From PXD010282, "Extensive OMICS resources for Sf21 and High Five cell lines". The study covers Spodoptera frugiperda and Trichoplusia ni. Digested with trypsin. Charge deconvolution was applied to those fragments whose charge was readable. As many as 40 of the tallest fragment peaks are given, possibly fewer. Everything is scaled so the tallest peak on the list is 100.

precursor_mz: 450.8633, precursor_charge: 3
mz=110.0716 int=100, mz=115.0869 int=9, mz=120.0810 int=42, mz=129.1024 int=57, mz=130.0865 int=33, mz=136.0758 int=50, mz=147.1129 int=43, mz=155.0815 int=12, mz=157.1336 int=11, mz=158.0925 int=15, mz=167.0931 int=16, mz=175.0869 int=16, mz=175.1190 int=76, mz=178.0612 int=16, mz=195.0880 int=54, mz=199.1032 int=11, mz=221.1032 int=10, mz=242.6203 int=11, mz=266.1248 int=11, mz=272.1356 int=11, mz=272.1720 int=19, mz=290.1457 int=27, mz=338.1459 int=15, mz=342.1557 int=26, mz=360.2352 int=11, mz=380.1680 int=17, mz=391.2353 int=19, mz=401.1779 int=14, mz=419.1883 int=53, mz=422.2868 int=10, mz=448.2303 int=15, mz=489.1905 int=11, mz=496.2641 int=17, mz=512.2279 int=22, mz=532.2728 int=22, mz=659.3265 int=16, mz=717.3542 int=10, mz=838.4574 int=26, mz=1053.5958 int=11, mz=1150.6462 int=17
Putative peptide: GHFM[Oxidation]SNEIEDR (99%)
Chemical formula: C55H83N17O21S
Error: +0.8 ppm
Intensity explained: 50%
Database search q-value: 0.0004
Measured neutral mass: 1349.568 Da
Ion assignments:
mz,ion
110.07,immonium H
120.08,immonium F
158.09,y1-NH3
167.09,a2
175.12,y1
195.09,b2
272.14,y2-H2O
290.15,y2
342.16,b3
401.18,y3-H2O
419.19,y3
489.19,b4
512.23,b5-CH4SO
532.27,y4